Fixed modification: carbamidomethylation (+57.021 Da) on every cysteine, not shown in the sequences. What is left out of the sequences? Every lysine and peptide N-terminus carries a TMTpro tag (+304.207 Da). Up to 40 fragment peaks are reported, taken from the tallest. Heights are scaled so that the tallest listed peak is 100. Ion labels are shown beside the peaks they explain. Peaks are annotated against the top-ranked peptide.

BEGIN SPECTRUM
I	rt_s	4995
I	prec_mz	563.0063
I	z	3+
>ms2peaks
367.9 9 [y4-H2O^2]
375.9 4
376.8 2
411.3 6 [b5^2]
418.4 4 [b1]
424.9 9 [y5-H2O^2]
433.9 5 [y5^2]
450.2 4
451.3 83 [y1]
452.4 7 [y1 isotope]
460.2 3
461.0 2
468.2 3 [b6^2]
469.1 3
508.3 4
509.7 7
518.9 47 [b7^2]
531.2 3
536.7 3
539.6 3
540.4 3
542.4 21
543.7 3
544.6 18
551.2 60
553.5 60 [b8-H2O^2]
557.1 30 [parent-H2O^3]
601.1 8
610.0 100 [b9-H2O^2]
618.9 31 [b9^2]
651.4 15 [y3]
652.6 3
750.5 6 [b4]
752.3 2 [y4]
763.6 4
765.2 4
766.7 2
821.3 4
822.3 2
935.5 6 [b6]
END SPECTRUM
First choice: IFGQANTSLK, probability 0.99
Modifications: only the fixed ones
Theoretical neutral mass: 1685.9962 Da
Backbone bonds with an ion: 6 of 9
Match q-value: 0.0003
Protein: Long-chain-fatty-acid--CoA ligase 1 (Acsl1, P41216)
Position in protein: 378-387
Species: Mus musculus
Neutral mass: 1685.997 Da
Stretches of unproven order: F2-Q4, S8-L9

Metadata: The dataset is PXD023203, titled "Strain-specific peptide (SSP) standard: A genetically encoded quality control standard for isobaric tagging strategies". The sample was sourced from Mus musculus. The digest was prepared with trypsin. The instrument was Orbitrap Eclipse, and the fragmentation method was CID. Fragment m/z values are accurate only to about 0.5.